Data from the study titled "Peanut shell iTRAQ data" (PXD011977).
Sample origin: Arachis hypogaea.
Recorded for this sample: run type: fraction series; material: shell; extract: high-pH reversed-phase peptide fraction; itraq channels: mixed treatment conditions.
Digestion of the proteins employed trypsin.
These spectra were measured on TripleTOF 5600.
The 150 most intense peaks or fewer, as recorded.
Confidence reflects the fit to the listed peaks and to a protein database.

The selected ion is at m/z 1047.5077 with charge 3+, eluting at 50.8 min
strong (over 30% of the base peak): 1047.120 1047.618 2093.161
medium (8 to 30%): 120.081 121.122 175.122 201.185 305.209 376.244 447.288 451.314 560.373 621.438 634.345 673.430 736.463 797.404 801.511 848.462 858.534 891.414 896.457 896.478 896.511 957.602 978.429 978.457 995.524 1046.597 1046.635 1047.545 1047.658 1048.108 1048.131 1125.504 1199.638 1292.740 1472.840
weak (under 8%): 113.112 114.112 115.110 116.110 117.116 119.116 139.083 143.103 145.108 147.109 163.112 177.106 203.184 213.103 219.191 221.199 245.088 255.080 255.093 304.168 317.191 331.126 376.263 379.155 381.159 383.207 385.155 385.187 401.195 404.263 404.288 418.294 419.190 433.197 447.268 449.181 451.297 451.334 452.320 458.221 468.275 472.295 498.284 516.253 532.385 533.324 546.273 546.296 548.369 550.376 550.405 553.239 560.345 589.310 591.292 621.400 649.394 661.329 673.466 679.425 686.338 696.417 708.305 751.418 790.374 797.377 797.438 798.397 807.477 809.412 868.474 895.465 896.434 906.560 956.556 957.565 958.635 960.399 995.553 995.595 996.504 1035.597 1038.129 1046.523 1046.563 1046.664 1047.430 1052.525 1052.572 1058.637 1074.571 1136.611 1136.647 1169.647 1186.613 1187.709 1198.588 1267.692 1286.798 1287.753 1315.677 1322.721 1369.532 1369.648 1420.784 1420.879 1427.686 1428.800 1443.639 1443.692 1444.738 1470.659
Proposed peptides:
- [iTRAQ8plex]-VDDYVVGFDELGGTDEFSTEDLEER (confident)
Molecular formula: C129[13C]7H202N31[15N]O53
Calculated mass: 3139.4300 Da
Mass error: +22.7 ppm
Explained intensity: 17%
Bond coverage: 17 of 24
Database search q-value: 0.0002
Identified fragments:
175.122  y1 +R
304.168  y2 +E
546.296  y4 +LE
661.329  y5 +D
790.374  y6 +E
891.414  y7 +T
978.429  y8 +S
1125.504  y9 +F
1470.659  y12 +TDE
404.288  b1 +[iTRAQ8plex]-V
634.345  b3 +DD
797.404  b4 +Y
896.457  b5 +V
995.524  b6 +V
1052.572  b7 +G
1199.638  b8 +F
1443.692  b10 +DE
113.112  tag reporter
114.112  tag reporter
115.110  tag reporter
116.110  tag reporter
117.116  tag reporter
119.116  tag reporter
121.122  tag reporter
Apparently also in the isolation window: [iTRAQ8plex]-AAILQGVTEVADAVK[iTRAQ8plex] (2+), giving b2 447.288, b3 560.373, b4 673.466, y4 736.463, y6 906.560, b9 1187.709, b12 1472.840